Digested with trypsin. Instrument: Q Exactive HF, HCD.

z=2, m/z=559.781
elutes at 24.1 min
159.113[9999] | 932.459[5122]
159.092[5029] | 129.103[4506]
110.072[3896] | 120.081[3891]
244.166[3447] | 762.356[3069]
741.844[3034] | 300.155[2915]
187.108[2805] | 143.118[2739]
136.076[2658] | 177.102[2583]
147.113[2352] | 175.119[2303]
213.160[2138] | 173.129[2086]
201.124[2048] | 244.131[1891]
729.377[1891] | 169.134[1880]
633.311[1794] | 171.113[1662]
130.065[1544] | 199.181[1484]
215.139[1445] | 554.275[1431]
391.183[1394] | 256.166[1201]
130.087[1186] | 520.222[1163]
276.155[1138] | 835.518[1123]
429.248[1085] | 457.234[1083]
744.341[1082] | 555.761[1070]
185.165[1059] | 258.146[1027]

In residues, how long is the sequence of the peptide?
Length: 10 residues.

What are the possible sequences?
{"SVGIEIEDEK": 0.99}

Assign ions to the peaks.
y1 +K 147.113
y2 +E 276.155
y3 +D 391.183
y4 +E 520.222
y5 +I 633.311
y6 +E 762.356
y8 +GI 932.459
b2 +SV 187.108
b3 +G 244.131
y1-H2O 129.103
y1-NH3 130.087
y2-H2O 258.146
y6-H2O 744.341
a2 159.113
internal GIE 300.155

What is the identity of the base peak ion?
The peak at m/z 159.113 comes from a2, that is, the first 2 residues (SV), charge 1+, minus CO.

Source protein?
Large ribosomal subunit protein P2A (RPP2A, P05319), residues 28 to 37.

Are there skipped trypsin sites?
Zero.